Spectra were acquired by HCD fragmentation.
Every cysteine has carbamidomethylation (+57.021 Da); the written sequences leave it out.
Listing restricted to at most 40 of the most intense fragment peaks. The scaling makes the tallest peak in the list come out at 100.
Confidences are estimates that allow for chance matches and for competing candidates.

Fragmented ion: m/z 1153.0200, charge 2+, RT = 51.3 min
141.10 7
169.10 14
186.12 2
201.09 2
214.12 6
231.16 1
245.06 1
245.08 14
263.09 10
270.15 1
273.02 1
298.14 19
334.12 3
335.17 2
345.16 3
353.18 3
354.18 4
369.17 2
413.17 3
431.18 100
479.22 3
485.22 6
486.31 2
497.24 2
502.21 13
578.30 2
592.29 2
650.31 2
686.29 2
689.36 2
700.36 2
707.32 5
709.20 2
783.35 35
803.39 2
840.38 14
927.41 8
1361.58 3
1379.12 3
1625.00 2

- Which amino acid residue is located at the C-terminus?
  D, that is, aspartate.

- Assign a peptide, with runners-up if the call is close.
  NVMSAFGLTDDQVSGPPSAPAED [99%]

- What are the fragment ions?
  141.10 (internal AP-CO); 169.10 (internal AP); 186.12 (a2); 201.09 (internal AE); 214.12 (b2); 245.08 (y2-H2O); 263.09 (y2); 298.14 (internal PAE); 334.12 (y3); 345.16 (b3); 353.18 (internal PPSA); 369.17 (internal APAE); 413.17 (y4-H2O); 431.18 (y4); 485.22 (b5-H2O); 502.21 (y5); 686.29 (y7); 707.32 (b7); 783.35 (y8); 840.38 (y9); 927.41 (y10)

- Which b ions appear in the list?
  b2, b3 and b7.

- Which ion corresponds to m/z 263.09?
  m/z 263.09 is due to y2, that is, the last 2 residues (ED), charge 1+.

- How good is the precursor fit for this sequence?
  Error +1.7 ppm vs. calculated m/z 1153.0181.